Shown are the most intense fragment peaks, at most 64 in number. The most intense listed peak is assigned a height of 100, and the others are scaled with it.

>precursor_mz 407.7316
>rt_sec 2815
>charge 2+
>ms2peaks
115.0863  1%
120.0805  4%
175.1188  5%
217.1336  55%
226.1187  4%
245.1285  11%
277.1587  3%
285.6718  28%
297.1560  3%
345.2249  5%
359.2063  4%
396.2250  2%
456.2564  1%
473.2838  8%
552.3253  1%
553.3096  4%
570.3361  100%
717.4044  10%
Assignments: 120.0805 [F immonium] | 175.1188 [y1+] | 217.1336 [a2+] | 226.1187 [internal PQ] | 245.1285 [b2+] | 277.1587 [y5-NH3++] | 285.6718 [y5++] | 297.1560 [internal PQA] | 345.2249 [y3+] | 359.2063 [y6++] | 396.2250 [internal PQAV] | 456.2564 [y4-NH3+] | 473.2838 [y4+] | 553.3096 [y5-NH3+] | 570.3361 [y5+] | 717.4044 [y6+]
Peptide call: PFPQAVR
Match probability: 0.99
Mods: none; Molecular formula: C38H59N11O9; Monoisotopic mass: 813.4497 Da; Error: -1.3 ppm; Matched intensity: 99%; Backbone bonds with an ion: 5 of 6; Peptide ends: one end was not made by the enzyme

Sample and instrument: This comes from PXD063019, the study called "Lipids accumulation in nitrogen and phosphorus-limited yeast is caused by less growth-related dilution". The study's record names Yarrowia lipolytica and Rhodotorula toruloides. Recorded for this sample: strain: IFO0880; material: cells; method: label-free data-dependent acquisition, Orbitrap Fusion Lumos. Peptides were produced with trypsin as the protease. Fragmentation | HCD.